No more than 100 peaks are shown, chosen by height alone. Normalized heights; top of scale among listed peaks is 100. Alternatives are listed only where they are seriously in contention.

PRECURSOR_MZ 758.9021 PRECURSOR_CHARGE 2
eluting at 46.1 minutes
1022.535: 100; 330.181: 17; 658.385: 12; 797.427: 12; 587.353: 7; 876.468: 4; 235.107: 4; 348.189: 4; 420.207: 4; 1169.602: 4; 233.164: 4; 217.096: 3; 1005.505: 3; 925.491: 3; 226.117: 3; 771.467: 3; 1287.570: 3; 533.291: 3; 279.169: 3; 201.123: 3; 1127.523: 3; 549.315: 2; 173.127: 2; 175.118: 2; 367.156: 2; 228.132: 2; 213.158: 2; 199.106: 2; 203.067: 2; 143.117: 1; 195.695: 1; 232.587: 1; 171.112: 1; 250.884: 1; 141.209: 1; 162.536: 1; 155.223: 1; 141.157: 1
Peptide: FSLFPQFTFNLR (confidence 99%)
Modified residues: none | Chemical formula: C75H105N17O17 | Theoretical neutral mass: 1515.7874 Da | Precursor mass error: +1.5 ppm | Share of listed intensity explained: 72% | Bonds covered: 7 of 11 | Neutral mass: 1515.790 Da | Peptide ends: one end was not made by the enzyme | Order not shown by the fragments: F1-S2, F7-T8, F9-L11
Fragment annotation: 173.13 is int SL-28; 175.12 is y1; 201.12 is int SL; 217.10 is b2-18; 226.12 is int PQ; 228.13 is int NL; 235.11 is b2; 330.18 is b3-18; 348.19 is b3; 549.32 is y4; 797.43 is y6; 925.49 is y7; 1005.51 is y8-17; 1022.54 is y8; 1169.60 is y9

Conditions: Source organism: Arabidopsis thaliana. Peptides were produced with trypsin as the protease.